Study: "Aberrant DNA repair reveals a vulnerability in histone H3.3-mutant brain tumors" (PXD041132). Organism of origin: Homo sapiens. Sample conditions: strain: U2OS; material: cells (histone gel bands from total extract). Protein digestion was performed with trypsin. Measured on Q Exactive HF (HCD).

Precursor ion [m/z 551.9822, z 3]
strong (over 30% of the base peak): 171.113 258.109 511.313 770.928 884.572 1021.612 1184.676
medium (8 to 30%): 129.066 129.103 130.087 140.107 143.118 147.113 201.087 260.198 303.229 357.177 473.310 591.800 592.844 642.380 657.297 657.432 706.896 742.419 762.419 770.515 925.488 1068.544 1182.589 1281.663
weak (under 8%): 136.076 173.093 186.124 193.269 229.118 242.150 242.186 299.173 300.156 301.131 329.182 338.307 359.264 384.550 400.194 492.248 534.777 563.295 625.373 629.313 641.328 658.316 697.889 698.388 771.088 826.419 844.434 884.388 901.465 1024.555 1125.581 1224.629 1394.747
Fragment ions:
  147.113 y1
  260.198 y2
  359.264 y3
  473.310 y4
  657.432 y5
  770.515 y6
  1021.612 y8
  511.313 y8²⁺
  1184.676 y9
  592.844 y9²⁺
  642.380 y10²⁺
  706.896 y11²⁺
  742.419 y12²⁺
  770.928 y13²⁺
  171.113 b2
  242.150 b3
  1394.747 b12
  129.103 y1-H2O
  130.087 y1-NH3
  242.186 y2-H2O
  697.889 y11-H2O²⁺
  698.388 y11-NH3²⁺
  762.419 y13-NH3²⁺
  143.118 a2
  129.066 int. GA
  173.093 int. AE-CO
  201.087 int. AE
  229.118 int. EV
  258.109 int. GAE
  299.173 int. K(+56.03)N
  300.156 int. AEV
  301.131 int. YH
  357.177 int. GAEV
  136.076 imm Y
Suggested sequence: IGAEVYHNLK(+56.03)NVIK
Confidence: fairly high, 90%
PTMs: propionylation on K10 | Theoretical neutral mass: 1652.9250 Da | Precursor mass error: -0.1 ppm | Protein: Alpha-enolase (ENO1, P06733) | Residues: 184-197 | Measured neutral mass: 1652.925 Da | Order taken from the database: H7-N8